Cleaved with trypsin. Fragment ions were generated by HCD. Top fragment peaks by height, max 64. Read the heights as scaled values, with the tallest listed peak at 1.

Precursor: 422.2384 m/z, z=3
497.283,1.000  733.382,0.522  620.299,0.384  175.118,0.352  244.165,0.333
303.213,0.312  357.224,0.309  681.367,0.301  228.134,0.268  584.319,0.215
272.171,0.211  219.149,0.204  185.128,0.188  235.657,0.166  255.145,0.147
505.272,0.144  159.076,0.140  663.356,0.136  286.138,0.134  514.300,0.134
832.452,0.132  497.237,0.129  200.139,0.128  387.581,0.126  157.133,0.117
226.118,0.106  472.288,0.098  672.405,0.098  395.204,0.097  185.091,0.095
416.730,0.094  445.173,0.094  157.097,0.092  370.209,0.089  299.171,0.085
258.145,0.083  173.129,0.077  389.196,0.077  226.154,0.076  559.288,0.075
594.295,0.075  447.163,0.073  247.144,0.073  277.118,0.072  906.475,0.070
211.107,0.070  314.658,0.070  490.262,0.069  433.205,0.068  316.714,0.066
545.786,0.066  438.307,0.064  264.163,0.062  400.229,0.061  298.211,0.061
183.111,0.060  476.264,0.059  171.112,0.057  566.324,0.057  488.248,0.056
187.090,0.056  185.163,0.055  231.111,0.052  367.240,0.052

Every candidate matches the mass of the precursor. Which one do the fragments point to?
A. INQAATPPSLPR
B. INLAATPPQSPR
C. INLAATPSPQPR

C
Count the b and y ions that match: 4 for A, 5 for B and 7 for C.

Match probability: 99%
Marked peaks:
175.12 → y1
272.17 → y2
400.23 → y3
497.28 → y4
584.32 → y5
681.37 → y6
228.13 → b2
255.15 → y2-NH3
663.36 → y6-H2O
906.48 → y9-H2O
211.11 → b2-NH3
566.32 → b6-H2O
200.14 → a2
286.14 → int. TPS
299.17 → int. NLA
370.21 → int. NLAA